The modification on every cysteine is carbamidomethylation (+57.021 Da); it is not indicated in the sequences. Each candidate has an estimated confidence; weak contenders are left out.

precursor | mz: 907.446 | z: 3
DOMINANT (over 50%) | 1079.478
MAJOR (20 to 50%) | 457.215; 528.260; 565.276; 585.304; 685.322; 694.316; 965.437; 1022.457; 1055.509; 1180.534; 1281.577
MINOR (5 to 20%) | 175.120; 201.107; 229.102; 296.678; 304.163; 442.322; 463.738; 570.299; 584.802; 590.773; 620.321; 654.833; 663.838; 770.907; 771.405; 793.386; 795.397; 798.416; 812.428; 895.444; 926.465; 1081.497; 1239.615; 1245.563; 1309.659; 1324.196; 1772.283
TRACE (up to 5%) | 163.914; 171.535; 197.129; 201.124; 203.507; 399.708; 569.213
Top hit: PMLDLDIQELASLTTGGGDVENFER (prob. 99%)
Modified residues: none
Chemical formula: C116H186N30O43S
Monoisotopic mass: 2719.3011 Da
Backbone bonds with an ion: 18 of 24
From protein: Alpha- and gamma-adaptin-binding protein p34 (AAGAB, Q6PD74)
Residues whose order the peaks leave open: P1-M2, L3-D4, L10-A11, S12-L13, G18-D19, N22-F23
Ion assignments:
| m/z | ion |
|---|---|
| 175.120 | y1+ |
| 201.107 | a2+ |
| 201.124 | internal SL |
| 229.102 | b2+ |
| 304.163 | y2+ |
| 457.215 | b4+ |
| 565.276 | y4+ |
| 570.299 | b5+ |
| 590.773 | y11++ |
| 685.322 | b6+ |
| 694.316 | y5+ |
| 793.386 | y6+ |
| 798.416 | b7+ |
| 926.465 | b8+ |
| 965.437 | y8+ |
| 1022.457 | y9+ |
| 1055.509 | b9+ |
| 1079.478 | y10+ |
| 1180.534 | y11+ |
| 1239.615 | b11+ |
| 1281.577 | y12+ |
| 1309.659 | b12-NH3+ |

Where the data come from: Biological source: Homo sapiens. Ion dissociation was performed by HCD.